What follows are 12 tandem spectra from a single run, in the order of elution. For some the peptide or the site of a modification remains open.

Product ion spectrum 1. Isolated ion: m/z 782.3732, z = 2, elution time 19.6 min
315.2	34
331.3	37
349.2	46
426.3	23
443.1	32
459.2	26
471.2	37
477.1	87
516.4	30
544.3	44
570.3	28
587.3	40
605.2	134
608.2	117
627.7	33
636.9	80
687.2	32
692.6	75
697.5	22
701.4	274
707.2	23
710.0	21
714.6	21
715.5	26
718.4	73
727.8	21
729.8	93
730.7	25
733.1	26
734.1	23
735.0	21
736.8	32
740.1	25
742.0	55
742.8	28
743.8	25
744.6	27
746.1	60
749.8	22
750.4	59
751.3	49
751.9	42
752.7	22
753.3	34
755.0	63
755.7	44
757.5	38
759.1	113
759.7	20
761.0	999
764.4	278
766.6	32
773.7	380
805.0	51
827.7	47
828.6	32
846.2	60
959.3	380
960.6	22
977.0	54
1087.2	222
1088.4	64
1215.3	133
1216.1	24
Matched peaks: 477.1: y5, 605.2: y6, 759.1: b6, 846.2: b7, 959.3: b8, 1087.2: b9, 1215.3: b10 or y13-18
Best match: [TMT6plex]-TGGADQSLQQGEGS
ID confidence: 99%
Competing matches: none found
Mods: a TMT 6/10/11-plex tag on the N-terminus
Precursor error: -3.6 ppm
Explained intensity: 22%
Organism: Homo sapiens
Specificity: one end was not made by the enzyme
Order taken from the database: T1-Q6, Q10-S14

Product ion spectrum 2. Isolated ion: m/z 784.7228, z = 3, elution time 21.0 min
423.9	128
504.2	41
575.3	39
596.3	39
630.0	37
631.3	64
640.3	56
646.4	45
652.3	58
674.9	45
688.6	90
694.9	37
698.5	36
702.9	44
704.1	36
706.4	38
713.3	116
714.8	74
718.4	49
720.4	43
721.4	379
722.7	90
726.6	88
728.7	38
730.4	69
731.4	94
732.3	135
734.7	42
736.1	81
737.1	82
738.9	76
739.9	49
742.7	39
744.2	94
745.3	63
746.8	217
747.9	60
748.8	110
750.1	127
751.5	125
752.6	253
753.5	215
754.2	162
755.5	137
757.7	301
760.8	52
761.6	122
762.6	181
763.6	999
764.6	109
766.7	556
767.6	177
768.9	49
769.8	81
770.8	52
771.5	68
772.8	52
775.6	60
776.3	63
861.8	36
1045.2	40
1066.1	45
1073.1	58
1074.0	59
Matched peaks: 504.2: y2, 575.3: y3, 646.4: y4, 754.2: y12^2, 731.4: b4, 423.9: b5^2, 640.3: b9^2, 713.3: b4-18
Best match: [TMT6plex]-ERN[Deamidated]TDQASM[Oxidation]PDNTAAQK[TMT6plex]
ID confidence: 35%
Competing matches: another sequence or form (prob. 65%)

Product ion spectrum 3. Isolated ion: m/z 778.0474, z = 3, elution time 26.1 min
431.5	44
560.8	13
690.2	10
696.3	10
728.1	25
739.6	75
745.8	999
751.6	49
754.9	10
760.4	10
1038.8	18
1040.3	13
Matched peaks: 431.5: y4^2, 745.8: precursor-98^3
Best match: [TMT6plex]-AGGEGGS[Phospho]EEEGSDK[TMT6plex]GAK[TMT6plex]
ID confidence: 70%
Competing matches: [TMT6plex]-AGGEGGSEEEGS[Phospho]DK[TMT6plex]GAK[TMT6plex] (prob. 5%); another sequence or form (prob. 25%)
These differ only in where the modification sits.

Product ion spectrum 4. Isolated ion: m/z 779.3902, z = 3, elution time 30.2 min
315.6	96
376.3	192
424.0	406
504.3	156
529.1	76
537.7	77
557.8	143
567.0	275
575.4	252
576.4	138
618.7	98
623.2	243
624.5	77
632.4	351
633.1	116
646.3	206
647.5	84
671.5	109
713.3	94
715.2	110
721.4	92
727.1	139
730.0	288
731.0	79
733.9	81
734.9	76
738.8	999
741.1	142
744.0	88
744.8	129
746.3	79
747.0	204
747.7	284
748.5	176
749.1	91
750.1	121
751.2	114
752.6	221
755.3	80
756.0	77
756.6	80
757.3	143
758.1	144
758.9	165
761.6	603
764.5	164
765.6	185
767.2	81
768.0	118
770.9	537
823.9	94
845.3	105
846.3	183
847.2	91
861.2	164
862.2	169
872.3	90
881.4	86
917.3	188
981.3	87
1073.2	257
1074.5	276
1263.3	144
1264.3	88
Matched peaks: 376.3: y1, 504.3: y2, 575.4: y3, 537.7: y8^2, 746.3: y12^2, 315.6: b3^2, 846.3: b5, 424.0: b5^2, 567.0: b8^2, 632.4: b9^2, 738.8: b11^2, 881.4: b14^2, 917.3: b15^2, 713.3: b4-18, 557.8: b8-18^2, 623.2: b9-18^2, 872.3: b14-18^2, 646.3: y4 or y10^2, 847.2: b5 iso1
Best match: [TMT6plex]-ERN[Deamidated]TDQASMPDNTAAQK[TMT6plex]
ID confidence: 70%
Competing matches: [TMT6plex]-ERNTDQ[Deamidated]ASMPDNTAAQK[TMT6plex] (prob. 20%)
These differ only in where the modification sits.

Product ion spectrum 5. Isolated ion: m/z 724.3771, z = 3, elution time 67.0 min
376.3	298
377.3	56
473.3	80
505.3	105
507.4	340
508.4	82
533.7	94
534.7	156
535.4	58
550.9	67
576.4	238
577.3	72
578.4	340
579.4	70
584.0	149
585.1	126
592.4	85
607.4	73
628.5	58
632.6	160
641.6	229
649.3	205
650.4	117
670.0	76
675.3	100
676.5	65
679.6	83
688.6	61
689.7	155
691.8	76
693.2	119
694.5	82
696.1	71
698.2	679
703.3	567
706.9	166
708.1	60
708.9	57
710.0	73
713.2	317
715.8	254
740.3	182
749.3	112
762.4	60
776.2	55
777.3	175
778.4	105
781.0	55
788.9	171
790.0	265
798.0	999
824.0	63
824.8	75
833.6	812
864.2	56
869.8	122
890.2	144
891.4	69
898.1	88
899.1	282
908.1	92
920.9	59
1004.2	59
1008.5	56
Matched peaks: 376.3: y1, 507.4: y2, 578.4: y3, 649.3: y4, 777.3: y5, 740.3: y12^2, 592.4: b3, 693.2: b4, 533.7: b8^2, 641.6: b10^2, 698.2: b11^2, 675.3: b4-18, 377.3: y1 iso1, 508.4: y2 iso1, 579.4: y3 iso1, 778.4: y5 iso1
Best match: [TMT6plex]-QAYTGNN[Deamidated]SSQIQAAMK[TMT6plex]
ID confidence: 70%
Competing matches: [TMT6plex]-QAYTGN[Deamidated]NSSQIQAAMK[TMT6plex] (prob. 25%)
These differ only in where the modification sits.
Organism: Homo sapiens

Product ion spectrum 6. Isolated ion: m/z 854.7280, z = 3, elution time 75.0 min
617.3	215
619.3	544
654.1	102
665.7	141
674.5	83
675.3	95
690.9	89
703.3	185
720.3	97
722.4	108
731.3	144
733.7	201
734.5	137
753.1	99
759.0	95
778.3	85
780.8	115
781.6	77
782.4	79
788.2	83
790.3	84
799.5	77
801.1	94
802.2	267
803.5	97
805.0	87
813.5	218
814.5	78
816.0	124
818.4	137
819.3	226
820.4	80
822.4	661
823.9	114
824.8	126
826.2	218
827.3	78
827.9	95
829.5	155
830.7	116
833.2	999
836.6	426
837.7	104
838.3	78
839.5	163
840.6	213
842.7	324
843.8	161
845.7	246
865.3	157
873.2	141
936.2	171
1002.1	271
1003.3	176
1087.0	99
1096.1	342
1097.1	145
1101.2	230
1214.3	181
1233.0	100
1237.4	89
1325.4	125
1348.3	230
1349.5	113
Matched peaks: 690.9: y5, 778.3: y6, 865.3: y7, 936.2: y8, 1096.1: y9, 617.3: y10^2, 1348.3: y11, 674.5: y11^2, 731.3: y12^2, 780.8: y13^2, 703.3: b4, 802.2: b5, 873.2: b6, 1214.3: b9, 733.7: b11^2, 1097.1: y9 iso1, 1349.5: y11 iso1
Best match: [TMT6plex]-QTEDVAEVLN[Deamidated]HC[Carbamidomethyl]ASSNWSER
ID confidence: 98%
Competing matches: none found
Mods: a TMT 6/10/11-plex tag on the N-terminus, deamidation on N10 and carbamidomethylation on C12
Precursor error: -1.3 ppm
Explained intensity: 26%
Organism: Homo sapiens
Order taken from the database: Q1-D4, N16-R20

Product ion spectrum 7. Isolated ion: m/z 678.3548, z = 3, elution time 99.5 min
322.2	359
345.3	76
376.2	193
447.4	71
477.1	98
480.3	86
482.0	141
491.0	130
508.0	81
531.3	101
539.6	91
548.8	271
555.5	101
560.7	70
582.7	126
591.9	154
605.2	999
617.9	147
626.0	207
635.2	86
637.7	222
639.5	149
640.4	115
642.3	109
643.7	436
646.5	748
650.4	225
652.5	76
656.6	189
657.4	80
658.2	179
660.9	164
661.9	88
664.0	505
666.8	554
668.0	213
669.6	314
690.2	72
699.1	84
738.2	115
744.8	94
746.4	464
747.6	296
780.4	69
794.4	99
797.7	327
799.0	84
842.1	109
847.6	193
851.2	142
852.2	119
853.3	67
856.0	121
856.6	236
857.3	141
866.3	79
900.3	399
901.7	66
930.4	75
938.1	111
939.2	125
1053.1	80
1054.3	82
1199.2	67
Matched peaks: 322.2: y2, 642.3: y11^2, 480.3: b2, 650.4: b4, 376.2: b5^2, 491.0: b7^2, 548.8: b8^2, 699.1: b11^2, 799.0: b13^2, 856.6: b14^2, 930.4: b15^2, 639.5: b10-18^2, 847.6: b14-18^2
Best match: [TMT6plex]-LHLGTTQN[Deamidated]SLTEADFR
ID confidence: 85%
Competing matches: [TMT6plex]-LHLGTTQ[Deamidated]NSLTEADFR (prob. 10%)
These differ only in where the modification sits.
Mods: a TMT 6/10/11-plex tag on the N-terminus and deamidation on N8
Precursor error: -0.1 ppm
Explained intensity: 18%
Organism: Homo sapiens
Order taken from the database: L1-H2, L3-G4, T6-Q7, S9-T11, E12-A13

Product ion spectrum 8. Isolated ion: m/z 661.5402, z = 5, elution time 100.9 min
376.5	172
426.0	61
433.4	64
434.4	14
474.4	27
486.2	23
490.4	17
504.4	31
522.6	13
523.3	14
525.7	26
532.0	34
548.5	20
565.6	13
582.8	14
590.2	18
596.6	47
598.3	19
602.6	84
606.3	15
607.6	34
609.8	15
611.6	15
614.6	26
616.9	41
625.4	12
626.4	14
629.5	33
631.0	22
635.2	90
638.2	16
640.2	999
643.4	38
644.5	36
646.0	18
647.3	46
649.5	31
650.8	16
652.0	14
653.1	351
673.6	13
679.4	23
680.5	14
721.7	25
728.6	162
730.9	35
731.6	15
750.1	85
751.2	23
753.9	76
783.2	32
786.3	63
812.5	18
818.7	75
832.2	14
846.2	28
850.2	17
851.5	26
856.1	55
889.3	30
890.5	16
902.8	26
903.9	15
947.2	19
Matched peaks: 647.3: y3, 728.6: y10^2, 602.6: y13^3, 376.5: b4^2, 750.1: b11^2, 856.1: b13^2, 629.5: y3-18
Best match: [TMT6plex]-RSYDVPPPPMEPDHPFYSNISK[TMT6plex]DR at M+1
ID confidence: 65%
Competing matches: another sequence or form (prob. 35%)

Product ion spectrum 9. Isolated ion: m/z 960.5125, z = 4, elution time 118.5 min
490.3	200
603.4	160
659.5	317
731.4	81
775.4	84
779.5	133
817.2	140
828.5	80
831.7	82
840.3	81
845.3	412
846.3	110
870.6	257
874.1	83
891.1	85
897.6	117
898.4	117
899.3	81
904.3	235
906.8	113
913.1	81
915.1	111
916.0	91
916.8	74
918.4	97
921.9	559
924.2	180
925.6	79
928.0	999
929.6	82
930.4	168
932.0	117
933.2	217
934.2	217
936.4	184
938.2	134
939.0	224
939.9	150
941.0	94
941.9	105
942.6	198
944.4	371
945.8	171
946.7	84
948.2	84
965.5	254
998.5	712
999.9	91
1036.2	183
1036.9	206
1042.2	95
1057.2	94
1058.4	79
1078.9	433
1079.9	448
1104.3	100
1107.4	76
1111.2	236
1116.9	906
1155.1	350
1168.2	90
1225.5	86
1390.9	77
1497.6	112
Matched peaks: 490.3: y2, 603.4: y3, 731.4: y4, 944.4: y6, 938.2: y14^2, 1168.2: y19^2, 659.5: b5^2, 918.4: b11^2, 1104.3: b14^2, 779.5: b15^3, 1225.5: b16^2, 870.6: b17^3, 904.3: b18^3, 1390.9: b19^2, 928.0: b19^3, 965.5: b20^3, 1116.9: b24^3, 1155.1: b25^3, 845.3: y5 or b3, 998.5: y23^3 or b21^3, 1497.6: y23^2 or b21^2
Best match: [TMT6plex]-EK[TMT6plex]EK[TMT6plex]DGETSGSQEDQLC[Carbamidomethyl]TALVNQLNK[TMT6plex] at M+1
ID confidence: 75%
Competing matches: [TMT6plex]-EK[TMT6plex]EK[TMT6plex]DGETSGSQEDQ[Deamidated]LC[Carbamidomethyl]TALVNQLNK[TMT6plex] (prob. 10%); another sequence or form (prob. 15%)
A deamidated peptide is hard to tell from a heavier isotope of the unmodified one.

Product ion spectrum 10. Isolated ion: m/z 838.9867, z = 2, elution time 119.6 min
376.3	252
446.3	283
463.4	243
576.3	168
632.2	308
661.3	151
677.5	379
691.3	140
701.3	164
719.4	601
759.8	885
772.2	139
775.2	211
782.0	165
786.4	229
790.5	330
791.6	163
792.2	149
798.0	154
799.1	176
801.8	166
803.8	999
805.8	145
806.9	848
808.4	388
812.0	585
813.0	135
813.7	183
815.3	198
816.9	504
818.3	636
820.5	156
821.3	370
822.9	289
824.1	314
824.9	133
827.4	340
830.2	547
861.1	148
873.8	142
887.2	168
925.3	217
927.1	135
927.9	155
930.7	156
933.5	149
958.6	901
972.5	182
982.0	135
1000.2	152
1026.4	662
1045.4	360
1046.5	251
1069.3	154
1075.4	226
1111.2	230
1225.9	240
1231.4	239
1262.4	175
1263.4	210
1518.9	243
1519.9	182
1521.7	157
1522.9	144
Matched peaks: 376.3: y1, 463.4: y2, 576.3: y3, 677.5: y4, 790.5: y5, 958.6: y7, 1045.4: y8, 446.3: b2, 632.2: b3, 719.4: b4, 701.3: b4-18, 691.3: a4, 830.2: precursor-18^2, 791.6: y5 iso1, 1046.5: y8 iso1
Best match: [TMT6plex]-SQ[Deamidated]WSPALTISK[TMT6plex]
ID confidence: 98%
Competing matches: none found
Mods: a TMT 6/10/11-plex tag on the N-terminus, deamidation on Q2 and a TMT 6/10/11-plex tag on K11
Precursor error: +2.3 ppm
Explained intensity: 28%
Order taken from the database: S1-Q2, P5-A6

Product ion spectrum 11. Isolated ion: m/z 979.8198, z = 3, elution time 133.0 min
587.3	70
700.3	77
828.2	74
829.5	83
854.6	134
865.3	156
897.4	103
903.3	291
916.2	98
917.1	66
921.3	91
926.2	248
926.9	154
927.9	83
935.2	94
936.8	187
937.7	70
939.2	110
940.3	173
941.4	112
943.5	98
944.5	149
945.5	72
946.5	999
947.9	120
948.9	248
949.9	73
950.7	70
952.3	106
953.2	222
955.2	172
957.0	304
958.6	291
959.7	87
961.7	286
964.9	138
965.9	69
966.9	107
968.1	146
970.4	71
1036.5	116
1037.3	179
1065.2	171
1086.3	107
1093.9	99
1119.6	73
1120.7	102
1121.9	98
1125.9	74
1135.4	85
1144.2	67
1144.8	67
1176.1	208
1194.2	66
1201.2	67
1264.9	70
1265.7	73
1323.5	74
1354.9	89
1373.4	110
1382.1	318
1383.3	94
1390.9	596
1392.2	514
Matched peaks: 865.3: y7, 1065.2: y9, 1194.2: y10, 1323.5: y11, 926.2: y15^2, 1119.6: y18^2, 1176.1: y19^2, 587.3: b2, 700.3: b3, 828.2: b4, 957.0: b5, 1086.3: b6, 936.8: b12^2, 1037.3: b14^2, 1093.9: b15^2, 1201.2: b17^2, 1264.9: b18^2, 1382.1: b20^2, 939.2: b5-18, 940.3: b5-17, 1135.4: b16-18^2, 941.4: b5-17 iso1
Best match: [TMT6plex]-EK[Succinyl]LQEEMLQREEAENTLQSFR
ID confidence: 85%
Competing matches: another sequence or form (prob. 15%)
Mods: a TMT 6/10/11-plex tag on the N-terminus and succinylation on K2
Precursor error: -0.4 ppm
Explained intensity: 31%
Organism: Homo sapiens
Order taken from the database: E1-K2, M7-R10, A13-E14, T16-L17, S19-F20

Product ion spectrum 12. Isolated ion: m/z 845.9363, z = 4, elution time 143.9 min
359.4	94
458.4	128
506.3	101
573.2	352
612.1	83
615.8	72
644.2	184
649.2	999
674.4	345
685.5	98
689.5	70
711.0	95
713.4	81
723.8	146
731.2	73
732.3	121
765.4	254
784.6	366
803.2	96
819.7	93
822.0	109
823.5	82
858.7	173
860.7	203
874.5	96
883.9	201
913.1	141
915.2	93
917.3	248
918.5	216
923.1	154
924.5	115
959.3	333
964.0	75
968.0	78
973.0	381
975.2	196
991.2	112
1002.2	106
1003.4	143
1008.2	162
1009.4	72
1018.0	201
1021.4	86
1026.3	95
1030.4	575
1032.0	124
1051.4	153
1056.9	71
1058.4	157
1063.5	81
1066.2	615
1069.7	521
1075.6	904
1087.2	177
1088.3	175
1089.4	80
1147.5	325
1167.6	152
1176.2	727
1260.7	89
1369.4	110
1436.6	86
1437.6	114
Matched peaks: 506.3: y4, 732.3: y6, 858.7: y12^2, 573.2: y12^3, 615.8: y13^3, 973.0: y14^2, 649.2: y14^3, 1066.2: y16^2, 711.0: y16^3, 1147.5: y17^2, 765.4: y17^3, 1176.2: y18^2, 784.6: y18^3, 1369.4: y22^2, 913.1: y22^3, 975.2: y23^3, 1008.2: y24^3, 644.2: b3, 731.2: b4, 917.3: b6, 1087.2: b8, 1436.6: b11, 1018.0: b16^2, 1069.7: b24^3, 964.0: y14-18^2, 1056.9: y16-18^2, 883.9: b19^3 or y21^3, 959.3: b21^3 or b15-18^2, 1030.4: b7 or y15^2
Best match: [TMT6plex]-EVWSEGLGYADVEN[Deamidated]RVPC[Carbamidomethyl]K[TMT6plex]PETVMR
ID confidence: 70%
Competing matches: [TMT6plex]-EVWSEGLGYADVENRVPC[Carbamidomethyl]K[TMT6plex]PETVMR at M+1 (prob. 20%)
Organism: Homo sapiens

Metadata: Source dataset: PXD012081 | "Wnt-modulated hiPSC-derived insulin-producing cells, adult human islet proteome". The sample is from Homo sapiens. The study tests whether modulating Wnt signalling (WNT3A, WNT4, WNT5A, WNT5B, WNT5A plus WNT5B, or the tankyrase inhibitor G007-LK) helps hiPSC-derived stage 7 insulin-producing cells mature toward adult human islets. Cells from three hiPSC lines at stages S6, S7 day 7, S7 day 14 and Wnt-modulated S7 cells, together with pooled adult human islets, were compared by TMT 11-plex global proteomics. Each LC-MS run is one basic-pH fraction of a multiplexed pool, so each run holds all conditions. Sample details: run type: fraction series; material: hiPSC-derived pancreatic endocrine cells and adult pancreatic islets (mixed in TMT pool); extract: basic pH reversed-phase peptide fraction. Digestion enzyme: trypsin. Fragmentation was carried out by CID, with Orbitrap Fusion as the instrument. MS2 resolution: low (0.5 m/z tolerance).